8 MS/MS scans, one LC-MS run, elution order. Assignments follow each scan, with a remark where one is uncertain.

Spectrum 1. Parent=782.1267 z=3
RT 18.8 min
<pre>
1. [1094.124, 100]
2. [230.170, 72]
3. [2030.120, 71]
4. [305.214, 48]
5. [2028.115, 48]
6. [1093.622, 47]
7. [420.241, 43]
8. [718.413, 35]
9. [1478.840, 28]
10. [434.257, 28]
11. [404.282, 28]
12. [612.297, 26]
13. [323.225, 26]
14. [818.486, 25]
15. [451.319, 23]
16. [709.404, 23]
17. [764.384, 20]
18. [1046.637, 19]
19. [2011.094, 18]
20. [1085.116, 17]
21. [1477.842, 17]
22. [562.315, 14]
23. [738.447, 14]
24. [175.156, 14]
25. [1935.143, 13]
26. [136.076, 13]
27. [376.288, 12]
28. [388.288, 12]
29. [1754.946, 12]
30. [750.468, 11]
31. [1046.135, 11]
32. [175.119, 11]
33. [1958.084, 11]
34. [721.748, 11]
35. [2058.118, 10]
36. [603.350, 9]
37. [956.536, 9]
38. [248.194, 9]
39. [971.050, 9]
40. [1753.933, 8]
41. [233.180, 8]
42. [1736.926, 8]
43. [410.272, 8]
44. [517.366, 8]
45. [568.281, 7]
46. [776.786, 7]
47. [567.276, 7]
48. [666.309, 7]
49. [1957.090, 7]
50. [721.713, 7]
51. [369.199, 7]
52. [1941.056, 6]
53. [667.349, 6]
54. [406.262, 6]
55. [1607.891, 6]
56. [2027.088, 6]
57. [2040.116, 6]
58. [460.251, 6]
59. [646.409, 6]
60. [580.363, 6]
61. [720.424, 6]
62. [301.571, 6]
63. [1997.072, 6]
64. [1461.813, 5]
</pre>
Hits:
#1 [TMTpro]-VIESRAQK[TMTpro]DEEK[TMTpro] (confidence 85%)
#2 another sequence or form (confidence 15%)
Chemical formula: C83[13C]21H177N21[15N]6O32
Bond coverage: 6 of 11
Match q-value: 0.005
Fragment assignments: 305.214 is whole tag; 376.288 is a1; 404.282 is b1; 451.319 is y1; 517.366 is b2; 580.363 is y2; 646.409 is b3; 709.404 is y3; 818.486 is b9++; 971.050 is y11++

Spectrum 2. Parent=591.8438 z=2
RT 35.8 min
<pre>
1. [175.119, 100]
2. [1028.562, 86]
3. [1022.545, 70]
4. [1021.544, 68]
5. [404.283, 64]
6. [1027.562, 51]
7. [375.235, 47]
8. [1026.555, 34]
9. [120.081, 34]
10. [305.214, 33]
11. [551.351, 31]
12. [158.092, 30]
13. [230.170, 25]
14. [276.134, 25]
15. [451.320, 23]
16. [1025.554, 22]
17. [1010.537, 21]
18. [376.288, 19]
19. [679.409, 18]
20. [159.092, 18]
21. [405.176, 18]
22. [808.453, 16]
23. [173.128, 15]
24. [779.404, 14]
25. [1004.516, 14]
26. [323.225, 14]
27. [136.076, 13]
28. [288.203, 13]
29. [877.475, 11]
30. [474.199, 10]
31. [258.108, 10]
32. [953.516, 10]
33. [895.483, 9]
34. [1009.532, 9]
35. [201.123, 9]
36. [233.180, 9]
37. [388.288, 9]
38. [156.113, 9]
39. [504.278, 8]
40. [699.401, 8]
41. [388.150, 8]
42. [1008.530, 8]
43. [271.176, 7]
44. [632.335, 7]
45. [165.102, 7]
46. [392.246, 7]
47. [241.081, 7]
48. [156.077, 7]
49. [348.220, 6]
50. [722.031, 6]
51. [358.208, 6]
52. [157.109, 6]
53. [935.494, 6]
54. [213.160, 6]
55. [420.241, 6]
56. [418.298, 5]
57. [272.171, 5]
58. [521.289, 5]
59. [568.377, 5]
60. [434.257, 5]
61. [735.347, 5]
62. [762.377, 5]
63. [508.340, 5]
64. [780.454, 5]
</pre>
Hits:
#1 [TMTpro]-VFQESIR (confidence 75%)
#2 [TMTpro]-VFQESLR (confidence 15%)
Fragment assignments, assuming the first: 120.081 is imm(F); 157.109 is y1-H2O; 158.092 is y1-NH3; 175.119 is y1; 271.176 is y2-NH3; 288.203 is y2; 305.214 is whole tag; 358.208 is y3-NH3; 375.235 is y3; 376.288 is a1; 404.283 is b1; 405.176 is int(FQE); 504.278 is y4; 551.351 is b2; 632.335 is y5; 679.409 is b3; 762.377 is y6-NH3; 779.404 is y6; 780.454 is a4; 808.453 is b4; 877.475 is b5-H2O; 895.483 is b5

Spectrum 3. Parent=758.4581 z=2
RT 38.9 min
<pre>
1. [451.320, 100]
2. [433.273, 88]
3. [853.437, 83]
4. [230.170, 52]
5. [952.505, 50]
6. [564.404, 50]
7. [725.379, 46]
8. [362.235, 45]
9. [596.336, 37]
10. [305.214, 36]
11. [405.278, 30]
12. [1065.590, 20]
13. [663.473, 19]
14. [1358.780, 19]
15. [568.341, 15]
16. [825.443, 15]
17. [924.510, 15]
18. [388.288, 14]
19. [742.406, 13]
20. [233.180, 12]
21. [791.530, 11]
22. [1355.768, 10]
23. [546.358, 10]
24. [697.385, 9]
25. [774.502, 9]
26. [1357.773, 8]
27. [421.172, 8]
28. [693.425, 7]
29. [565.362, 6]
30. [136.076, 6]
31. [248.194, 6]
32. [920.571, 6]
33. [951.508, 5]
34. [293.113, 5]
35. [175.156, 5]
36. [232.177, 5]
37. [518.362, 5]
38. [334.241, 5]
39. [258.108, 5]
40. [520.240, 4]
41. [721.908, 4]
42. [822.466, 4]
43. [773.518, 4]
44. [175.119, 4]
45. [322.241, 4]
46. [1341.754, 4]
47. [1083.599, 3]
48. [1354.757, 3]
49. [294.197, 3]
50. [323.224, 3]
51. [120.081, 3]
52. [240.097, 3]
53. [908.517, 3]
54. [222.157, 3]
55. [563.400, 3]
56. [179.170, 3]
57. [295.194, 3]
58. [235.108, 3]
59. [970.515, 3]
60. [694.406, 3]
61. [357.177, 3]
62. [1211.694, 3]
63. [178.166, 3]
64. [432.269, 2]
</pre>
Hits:
#1 [TMTpro]-GAYEQVIK[TMTpro] (confidence 90%)
Chemical formula: C57[13C]14H116N12[15N]4O19
Bond coverage: 7 of 7
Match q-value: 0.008
Fragment assignments: 136.076 is imm(Y); 235.108 is int(AY); 240.097 is int(EQ-H2O); 258.108 is int(EQ); 293.113 is int(YE); 305.214 is whole tag; 334.241 is a1; 357.177 is int(EQV); 362.235 is b1; 405.278 is a2; 421.172 is int(YEQ); 433.273 is b2; 451.320 is y1; 520.240 is int(YEQV); 564.404 is y2; 568.341 is a3; 596.336 is b3; 663.473 is y3; 697.385 is a4; 725.379 is b4; 773.518 is y4-H2O; 774.502 is y4-NH3; 791.530 is y4; 825.443 is a5; 853.437 is b5; 920.571 is y5; 924.510 is a6; 952.505 is b6; 1065.590 is b7

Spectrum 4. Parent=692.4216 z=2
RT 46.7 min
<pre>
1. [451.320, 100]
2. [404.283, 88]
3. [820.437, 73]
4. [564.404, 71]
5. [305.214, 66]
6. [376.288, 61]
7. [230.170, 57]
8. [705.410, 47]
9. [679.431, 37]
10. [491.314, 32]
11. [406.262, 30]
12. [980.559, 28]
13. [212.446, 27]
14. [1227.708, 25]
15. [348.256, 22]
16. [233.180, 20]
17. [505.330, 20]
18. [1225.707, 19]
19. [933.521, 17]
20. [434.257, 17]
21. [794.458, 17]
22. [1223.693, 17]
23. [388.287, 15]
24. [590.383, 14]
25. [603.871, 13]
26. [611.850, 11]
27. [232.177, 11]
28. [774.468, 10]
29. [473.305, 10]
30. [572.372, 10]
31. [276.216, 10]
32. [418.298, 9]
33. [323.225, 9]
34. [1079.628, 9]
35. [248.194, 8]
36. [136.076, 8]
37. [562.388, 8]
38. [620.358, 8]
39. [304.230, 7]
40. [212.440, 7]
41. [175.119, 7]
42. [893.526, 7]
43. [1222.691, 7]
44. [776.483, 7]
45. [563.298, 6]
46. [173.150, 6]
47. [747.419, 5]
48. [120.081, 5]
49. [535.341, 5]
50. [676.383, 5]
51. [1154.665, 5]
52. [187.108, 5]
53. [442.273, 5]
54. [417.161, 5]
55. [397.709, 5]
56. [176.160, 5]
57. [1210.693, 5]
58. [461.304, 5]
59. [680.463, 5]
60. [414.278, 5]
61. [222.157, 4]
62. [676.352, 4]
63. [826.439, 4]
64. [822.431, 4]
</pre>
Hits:
#1 [TMTpro]-VSVDDLK[TMTpro] (confidence 90%)
Chemical formula: C49[13C]14H108N10[15N]4O19
Bond coverage: 6 of 6
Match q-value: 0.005
Fragment assignments: 187.108 is int(SV); 305.214 is whole tag; 376.288 is a1; 404.283 is b1; 417.161 is int(SVDD); 451.320 is y1; 473.305 is b2-H2O; 491.314 is b2; 562.388 is a3; 564.404 is y2; 572.372 is b3-H2O; 590.383 is b3; 679.431 is y3; 705.410 is b4; 794.458 is y4; 820.437 is b5; 893.526 is y5; 933.521 is b6; 980.559 is y6

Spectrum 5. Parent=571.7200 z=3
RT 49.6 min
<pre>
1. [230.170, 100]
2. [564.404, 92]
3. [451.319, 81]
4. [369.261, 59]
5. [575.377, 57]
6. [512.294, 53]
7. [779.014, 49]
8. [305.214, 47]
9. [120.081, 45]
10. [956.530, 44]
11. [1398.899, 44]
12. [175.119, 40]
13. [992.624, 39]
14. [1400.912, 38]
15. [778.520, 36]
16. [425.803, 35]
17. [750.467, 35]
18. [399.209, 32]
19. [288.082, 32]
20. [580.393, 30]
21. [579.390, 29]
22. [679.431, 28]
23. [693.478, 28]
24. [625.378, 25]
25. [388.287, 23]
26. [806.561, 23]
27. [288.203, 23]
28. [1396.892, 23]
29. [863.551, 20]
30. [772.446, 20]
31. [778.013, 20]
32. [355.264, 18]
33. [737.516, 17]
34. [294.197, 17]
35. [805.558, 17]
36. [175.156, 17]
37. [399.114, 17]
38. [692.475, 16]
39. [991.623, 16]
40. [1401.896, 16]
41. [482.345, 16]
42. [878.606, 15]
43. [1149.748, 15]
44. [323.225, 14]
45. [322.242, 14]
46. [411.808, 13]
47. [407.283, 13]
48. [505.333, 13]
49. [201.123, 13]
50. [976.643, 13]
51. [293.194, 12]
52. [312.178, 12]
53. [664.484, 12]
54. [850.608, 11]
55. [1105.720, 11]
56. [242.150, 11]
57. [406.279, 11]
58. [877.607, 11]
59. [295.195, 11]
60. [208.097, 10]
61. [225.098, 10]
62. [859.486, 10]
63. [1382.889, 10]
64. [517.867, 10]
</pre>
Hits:
#1 [TMTpro]-K[TMTpro]IIADIK[TMTpro] (confidence 45%)
#2 [TMTpro]-K[TMTpro]LIADLK[TMTpro] (confidence 45%)
Fragment assignments, assuming the first: 305.214 is whole tag; 369.261 is b1++; 425.803 is b2++; 451.319 is y1; 482.345 is b3++; 517.867 is b4++; 564.404 is y2; 575.377 is b5++; 679.431 is y3; 737.516 is b1; 750.467 is y4; 850.608 is b2; 863.551 is y5; 976.643 is y6; 1149.748 is b5

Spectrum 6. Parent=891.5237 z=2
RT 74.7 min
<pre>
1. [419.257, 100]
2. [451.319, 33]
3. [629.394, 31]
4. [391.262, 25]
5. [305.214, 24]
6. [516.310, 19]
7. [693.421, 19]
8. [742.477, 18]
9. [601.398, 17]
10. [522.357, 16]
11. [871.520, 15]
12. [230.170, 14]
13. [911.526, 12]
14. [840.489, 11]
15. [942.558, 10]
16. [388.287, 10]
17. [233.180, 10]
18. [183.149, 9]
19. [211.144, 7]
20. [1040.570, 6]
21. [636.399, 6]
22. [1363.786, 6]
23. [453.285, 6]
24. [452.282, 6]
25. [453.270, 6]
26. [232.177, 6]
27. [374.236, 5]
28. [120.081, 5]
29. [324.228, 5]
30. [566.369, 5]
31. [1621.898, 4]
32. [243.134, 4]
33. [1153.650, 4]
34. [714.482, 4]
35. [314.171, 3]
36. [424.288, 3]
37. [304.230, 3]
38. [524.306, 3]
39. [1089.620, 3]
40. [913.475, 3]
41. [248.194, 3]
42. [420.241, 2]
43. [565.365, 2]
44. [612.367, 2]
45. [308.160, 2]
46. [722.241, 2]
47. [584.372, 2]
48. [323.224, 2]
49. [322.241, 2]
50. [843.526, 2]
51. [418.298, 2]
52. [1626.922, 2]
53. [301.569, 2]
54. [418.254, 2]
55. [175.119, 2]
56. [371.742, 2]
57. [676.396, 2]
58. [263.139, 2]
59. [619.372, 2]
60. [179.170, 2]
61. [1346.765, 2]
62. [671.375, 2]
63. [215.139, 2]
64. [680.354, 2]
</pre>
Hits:
#1 [TMTpro]-IQFFAIEIARNR (confidence 55%)
#2 another sequence or form (confidence 45%)
Fragment assignments: 120.081 is imm(F); 175.119 is y1; 305.214 is whole tag; 314.171 is int(AIE); 418.298 is b1; 516.310 is y4; 612.367 is y5-NH3; 629.394 is y5; 676.396 is b3-NH3; 693.421 is b3; 840.489 is b4; 871.520 is y7; 911.526 is b5; 942.558 is y8; 1089.620 is y9; 1153.650 is b7

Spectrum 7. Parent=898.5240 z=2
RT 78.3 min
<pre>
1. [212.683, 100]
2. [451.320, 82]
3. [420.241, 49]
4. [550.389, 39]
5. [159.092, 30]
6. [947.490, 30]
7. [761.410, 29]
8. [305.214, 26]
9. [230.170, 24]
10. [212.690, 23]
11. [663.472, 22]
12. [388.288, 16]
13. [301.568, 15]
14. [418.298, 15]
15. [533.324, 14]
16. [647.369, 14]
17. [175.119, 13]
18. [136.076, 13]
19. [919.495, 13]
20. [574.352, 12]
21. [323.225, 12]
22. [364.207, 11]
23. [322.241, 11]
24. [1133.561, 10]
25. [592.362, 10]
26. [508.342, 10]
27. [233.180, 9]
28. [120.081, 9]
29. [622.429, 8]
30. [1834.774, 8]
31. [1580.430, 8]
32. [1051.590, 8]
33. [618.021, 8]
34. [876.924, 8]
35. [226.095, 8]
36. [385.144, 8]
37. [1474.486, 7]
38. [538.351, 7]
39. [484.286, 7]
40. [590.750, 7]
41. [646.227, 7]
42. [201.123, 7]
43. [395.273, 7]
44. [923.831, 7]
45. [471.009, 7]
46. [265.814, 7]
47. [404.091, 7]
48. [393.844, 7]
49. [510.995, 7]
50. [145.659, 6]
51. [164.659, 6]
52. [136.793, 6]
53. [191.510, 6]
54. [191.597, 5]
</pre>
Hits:
#1 [TMTpro]-DINNWWIVK[TMTpro] (confidence 98%)
Chemical formula: C73[13C]14H132N16[15N]4O20
Bond coverage: 8 of 8
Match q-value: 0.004
Fragment assignments: 159.092 is imm(W); 305.214 is whole tag; 420.241 is b1; 451.320 is y1; 533.324 is b2; 550.389 is y2; 647.369 is b3; 663.472 is y3; 761.410 is b4; 919.495 is a5; 947.490 is b5; 1133.561 is b6

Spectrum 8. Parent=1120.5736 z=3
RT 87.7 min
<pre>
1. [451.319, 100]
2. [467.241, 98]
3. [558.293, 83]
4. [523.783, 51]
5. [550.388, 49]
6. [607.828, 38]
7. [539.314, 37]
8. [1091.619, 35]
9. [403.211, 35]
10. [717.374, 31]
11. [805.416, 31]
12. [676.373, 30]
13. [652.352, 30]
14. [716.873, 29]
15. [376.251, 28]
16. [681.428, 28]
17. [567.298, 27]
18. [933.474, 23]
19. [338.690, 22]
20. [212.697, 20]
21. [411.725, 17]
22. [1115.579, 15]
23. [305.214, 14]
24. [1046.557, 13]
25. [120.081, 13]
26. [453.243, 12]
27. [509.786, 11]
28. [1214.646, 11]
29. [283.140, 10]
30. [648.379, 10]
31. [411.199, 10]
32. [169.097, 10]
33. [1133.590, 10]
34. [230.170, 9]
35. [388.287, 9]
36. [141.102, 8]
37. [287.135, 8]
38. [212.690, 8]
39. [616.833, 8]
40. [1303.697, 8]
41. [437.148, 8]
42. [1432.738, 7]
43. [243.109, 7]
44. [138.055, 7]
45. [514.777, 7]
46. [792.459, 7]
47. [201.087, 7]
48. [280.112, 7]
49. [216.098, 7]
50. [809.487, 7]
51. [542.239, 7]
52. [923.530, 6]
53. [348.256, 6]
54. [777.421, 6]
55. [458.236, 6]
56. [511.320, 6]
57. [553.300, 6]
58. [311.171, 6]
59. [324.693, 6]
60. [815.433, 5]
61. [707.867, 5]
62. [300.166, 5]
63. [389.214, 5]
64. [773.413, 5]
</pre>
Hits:
#1 [TMTpro]-AYHEQLSVAEITNAC[Carbamidomethyl]FEPANQMVK[TMTpro] selected as M+1 (confidence 90%)
Chemical formula: C135[13C]14H234N34[15N]4O45S2
Bond coverage: 17 of 23
Fragment assignments: 120.081 is imm(F); 141.102 is int(PA-CO); 169.097 is int(PA); 201.087 is int(AE); 216.098 is int(TN); 243.109 is int(NQ); 283.140 is int(PAN); 287.135 is int(TNA); 305.214 is whole tag; 338.690 is b3++; 348.256 is a1; 376.251 is b1; 403.211 is b4++; 411.199 is int(PANQ); 437.148 is int(C[Carbamidomethyl]FE); 451.319 is y1; 458.236 is b5-H2O++; 467.241 is b5++; 511.320 is a2; 514.777 is b6-H2O++; 523.783 is b6++; 539.314 is b2; 542.239 is int(PANQM); 550.388 is y2; 558.293 is b7-H2O++; 567.298 is b7++; 607.828 is b8-H2O++; 616.833 is b8++; 648.379 is a3; 652.352 is b9++; 676.373 is b3; 681.428 is y3; 707.867 is b10-H2O++; 716.873 is b10++; 717.374 is b10++ iso1; 773.413 is b11++; 777.421 is a4; 792.459 is y4-NH3; 805.416 is b4; 809.487 is y4; 815.433 is b12-NH3++; 923.530 is y5; 933.474 is b5; 1046.557 is b6; 1091.619 is y7; 1115.579 is b7-H2O; 1133.590 is b7; 1214.646 is b8-H2O; 1303.697 is b9; 1432.738 is b10

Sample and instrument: Sample from Rattus norvegicus. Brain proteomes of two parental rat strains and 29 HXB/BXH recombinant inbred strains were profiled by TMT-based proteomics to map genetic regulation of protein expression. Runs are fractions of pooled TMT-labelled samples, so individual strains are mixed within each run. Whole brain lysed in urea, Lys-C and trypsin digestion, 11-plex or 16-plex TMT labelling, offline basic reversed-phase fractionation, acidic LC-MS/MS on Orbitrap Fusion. Recorded for this sample: material: whole brain. Cleaved with trypsin. Spectra from Orbitrap Fusion, fragmentation method HCD.